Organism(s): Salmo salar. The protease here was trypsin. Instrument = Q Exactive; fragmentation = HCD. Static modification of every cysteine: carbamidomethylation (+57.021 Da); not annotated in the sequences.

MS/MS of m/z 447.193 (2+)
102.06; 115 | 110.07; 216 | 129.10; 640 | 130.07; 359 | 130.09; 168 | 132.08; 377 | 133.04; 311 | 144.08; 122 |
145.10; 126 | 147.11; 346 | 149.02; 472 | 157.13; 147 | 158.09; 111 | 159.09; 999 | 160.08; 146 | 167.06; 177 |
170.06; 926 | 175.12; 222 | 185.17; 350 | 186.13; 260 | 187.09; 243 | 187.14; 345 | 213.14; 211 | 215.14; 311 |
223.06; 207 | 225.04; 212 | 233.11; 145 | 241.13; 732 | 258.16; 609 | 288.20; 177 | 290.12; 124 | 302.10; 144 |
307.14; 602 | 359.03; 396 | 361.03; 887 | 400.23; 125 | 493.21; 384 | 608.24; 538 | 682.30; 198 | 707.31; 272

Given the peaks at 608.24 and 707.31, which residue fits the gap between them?
gap=99.07; residue=valine (V); residue mass=99.07

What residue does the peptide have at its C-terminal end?
Lysine, i.e. K.

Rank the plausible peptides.
- WVDGECK: 99%

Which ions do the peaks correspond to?
147.11 is y1 | 307.14 is y2 | 493.21 is y4 | 608.24 is y5 | 707.31 is y6 | 129.10 is y1-H2O | 130.09 is y1-NH3 | 290.12 is y2-NH3 | 258.16 is a2 | 302.10 is DGE internal | 102.06 is E immonium | 133.04 is C(cam) immonium | 159.09 is W immonium

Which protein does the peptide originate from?
Ectonucleotide pyrophosphatase/phosphodiesterase family member 2 isoform X1 (LOC100380685, A0A1S3M2P8), residues 140 to 146.

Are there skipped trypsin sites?
No, none.